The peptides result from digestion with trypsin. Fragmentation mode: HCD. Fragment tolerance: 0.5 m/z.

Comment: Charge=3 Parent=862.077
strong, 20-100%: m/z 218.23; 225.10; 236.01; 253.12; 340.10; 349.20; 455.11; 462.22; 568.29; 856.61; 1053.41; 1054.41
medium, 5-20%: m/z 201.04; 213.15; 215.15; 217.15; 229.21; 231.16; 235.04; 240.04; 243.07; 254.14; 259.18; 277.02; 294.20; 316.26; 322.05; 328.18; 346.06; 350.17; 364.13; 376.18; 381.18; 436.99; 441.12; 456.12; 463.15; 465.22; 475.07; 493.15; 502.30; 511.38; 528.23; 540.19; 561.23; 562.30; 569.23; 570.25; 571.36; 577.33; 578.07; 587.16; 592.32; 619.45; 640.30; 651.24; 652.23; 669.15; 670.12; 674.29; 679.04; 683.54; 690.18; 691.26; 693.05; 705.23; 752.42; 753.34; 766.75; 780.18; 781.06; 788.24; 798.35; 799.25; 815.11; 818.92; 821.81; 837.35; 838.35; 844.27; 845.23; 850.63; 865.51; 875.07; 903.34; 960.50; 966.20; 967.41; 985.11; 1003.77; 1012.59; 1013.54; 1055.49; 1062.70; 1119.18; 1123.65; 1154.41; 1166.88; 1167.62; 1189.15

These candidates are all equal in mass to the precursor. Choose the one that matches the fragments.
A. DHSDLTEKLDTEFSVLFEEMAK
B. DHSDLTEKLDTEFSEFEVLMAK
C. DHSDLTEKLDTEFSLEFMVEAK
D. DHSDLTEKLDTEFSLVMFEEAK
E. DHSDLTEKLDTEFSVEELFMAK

The answer is B, DHSDLTEKLDTEFSEFEVLMAK.

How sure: very strong, 99%
Fragment annotation:
mz,ion
218.23,y2
225.10,a2
235.04,b2-H2O
253.12,b2
322.05,b3-H2O
340.10,b3
349.20,y3
350.17,y3 isotope
455.11,b4
456.12,b4 isotope
462.22,y4
463.15,y4 isotope
540.19,a5 or b14 3+
561.23,y5
562.30,y5 isotope
568.29,b5
569.23,b5 isotope
651.24,b6-H2O
652.23,b6-H2O isotope
798.35,b7
799.25,b7 isotope
837.35,y7
838.35,y7 isotope
1012.59,b17 2+
1053.41,y9
1054.41,y9 isotope
1154.41,b10
1166.88,y20 2+